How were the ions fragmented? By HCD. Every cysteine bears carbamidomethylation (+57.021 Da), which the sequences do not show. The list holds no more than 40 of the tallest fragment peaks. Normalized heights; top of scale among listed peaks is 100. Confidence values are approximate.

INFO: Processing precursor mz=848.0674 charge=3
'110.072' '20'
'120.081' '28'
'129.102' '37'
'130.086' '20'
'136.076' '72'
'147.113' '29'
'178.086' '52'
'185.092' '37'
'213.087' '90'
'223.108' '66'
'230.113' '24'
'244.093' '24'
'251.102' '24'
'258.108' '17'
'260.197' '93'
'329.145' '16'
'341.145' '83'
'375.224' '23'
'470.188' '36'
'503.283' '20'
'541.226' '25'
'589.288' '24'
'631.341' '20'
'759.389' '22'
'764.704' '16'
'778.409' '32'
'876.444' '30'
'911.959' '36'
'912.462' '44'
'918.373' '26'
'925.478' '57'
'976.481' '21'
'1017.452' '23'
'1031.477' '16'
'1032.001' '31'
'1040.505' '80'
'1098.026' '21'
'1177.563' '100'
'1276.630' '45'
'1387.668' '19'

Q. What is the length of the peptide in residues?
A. Peptide length = 21 residues.

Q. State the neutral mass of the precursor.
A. 2541.180 Da; that is (m/z − 1.00728) times 3.

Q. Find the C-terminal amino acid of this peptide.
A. It is lysine (K).

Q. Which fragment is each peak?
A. immonium H 110.072; immonium F 120.081; y1-H2O 129.102; y1-NH3 130.086; immonium Y 136.076; y1 147.113; internal SP 185.092; internal PD 213.087; a2 223.108; internal QE-CO 230.113; internal DQ 244.093; b2 251.102; internal QE 258.108; y2 260.197; internal QEA 329.145; internal PDQ 341.145; y3 375.224; internal PDQE 470.188; y4 503.283; internal PDQEA 541.226; y9(2+) 589.288; y5 631.341; y12(2+) 759.389; y19(3+) 764.704; y6 778.409; y14(2+) 876.444; y15(2+) 911.959; y15(2+) iso1 912.462; y7 925.478; y16(2+) 976.481; y17-NH3(2+) 1032.001; y8 1040.505; y18(2+) 1098.026; y9 1177.563; y10 1276.630; y11-NH3 1387.668

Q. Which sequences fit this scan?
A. YSPDQEASFLQVHDFFQQDLK, probability 0.99